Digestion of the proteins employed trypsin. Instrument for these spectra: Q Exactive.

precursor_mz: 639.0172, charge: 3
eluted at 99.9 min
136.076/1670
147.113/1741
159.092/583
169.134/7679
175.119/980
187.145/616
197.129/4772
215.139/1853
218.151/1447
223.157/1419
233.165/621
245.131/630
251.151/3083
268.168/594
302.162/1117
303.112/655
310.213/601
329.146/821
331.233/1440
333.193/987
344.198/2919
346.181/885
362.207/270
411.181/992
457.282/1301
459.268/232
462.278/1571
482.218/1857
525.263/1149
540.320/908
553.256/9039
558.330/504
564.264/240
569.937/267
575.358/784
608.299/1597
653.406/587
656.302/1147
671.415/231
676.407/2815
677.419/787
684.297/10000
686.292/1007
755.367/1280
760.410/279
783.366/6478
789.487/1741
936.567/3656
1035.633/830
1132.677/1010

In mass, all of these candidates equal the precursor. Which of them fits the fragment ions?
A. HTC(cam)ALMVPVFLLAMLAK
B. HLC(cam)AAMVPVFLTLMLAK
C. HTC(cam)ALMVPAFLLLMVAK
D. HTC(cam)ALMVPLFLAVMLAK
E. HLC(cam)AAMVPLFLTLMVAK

B, that is, HLC(cam)AAMVPVFLTLMLAK. b and y ions matched in the spectrum: 4 for A, 16 for B, 2 for C, 4 for D and 10 for E.

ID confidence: 99%
Ion assignments: 684.297 -> b(6) | 553.256 -> b(5) | 169.134 -> VP-CO internal | 783.366 -> b(7) | 197.129 -> VP internal | 936.567 -> y(8) | 251.151 -> b(2) | 344.198 -> PVF internal | 676.407 -> y(6) | 482.218 -> b(4) | 215.139 -> LT internal | 789.487 -> y(7) | 147.113 -> y(1) | 462.278 -> y(4) | 218.151 -> y(2) | 331.233 -> y(3) | 223.157 -> a(2) | 457.282 -> PVFL internal | 755.367 -> a(7) | 525.263 -> a(5) | 656.302 -> a(6) | 1132.677 -> y(10) | 411.181 -> b(3) | 346.181 -> TLM internal | 1035.633 -> y(9) | 575.358 -> y(5) | 303.112 -> C(cam)AA internal | 245.131 -> LM internal | 187.145 -> LT-CO internal | 558.330 -> y(5)-NH3 | 362.207 -> FLT internal | 459.268 -> LTLM internal | 671.415 -> PVFLTL internal